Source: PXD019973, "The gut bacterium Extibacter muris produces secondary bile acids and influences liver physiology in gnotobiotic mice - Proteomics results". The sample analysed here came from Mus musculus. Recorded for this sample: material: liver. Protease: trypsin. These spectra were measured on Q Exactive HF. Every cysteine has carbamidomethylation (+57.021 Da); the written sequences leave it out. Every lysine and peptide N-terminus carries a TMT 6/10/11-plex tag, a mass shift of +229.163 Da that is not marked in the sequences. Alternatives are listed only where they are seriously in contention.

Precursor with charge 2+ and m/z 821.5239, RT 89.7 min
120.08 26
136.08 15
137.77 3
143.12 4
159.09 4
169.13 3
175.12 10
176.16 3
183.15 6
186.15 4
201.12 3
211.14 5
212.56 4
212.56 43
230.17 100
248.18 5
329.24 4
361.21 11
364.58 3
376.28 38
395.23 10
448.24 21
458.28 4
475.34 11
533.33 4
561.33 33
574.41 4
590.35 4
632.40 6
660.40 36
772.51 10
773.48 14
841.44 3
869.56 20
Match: MSLVLPPTVVK
Confidence: 0.99
Mods: only the fixed ones | Chemical formula: C71[13C]8H138N14[15N]2O18S | Calculated monoisotopic mass: 1641.0305 Da | Mass error: +1.7 ppm | Intensity explained: 70% | Backbone bonds with an ion: 9 of 10 | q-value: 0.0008
Assigned peaks: 183.15 internal-LP-CO | 201.12 internal-SL | 211.14 internal-LP | 230.17 cleaved tag | 361.21 b1 | 376.28 y1 | 395.23 internal-PPTV | 448.24 b2 | 475.34 y2 | 533.33 a3 | 561.33 b3 | 574.41 y3 | 632.40 a4 | 660.40 b4 | 772.51 y5 | 773.48 b5 | 869.56 y6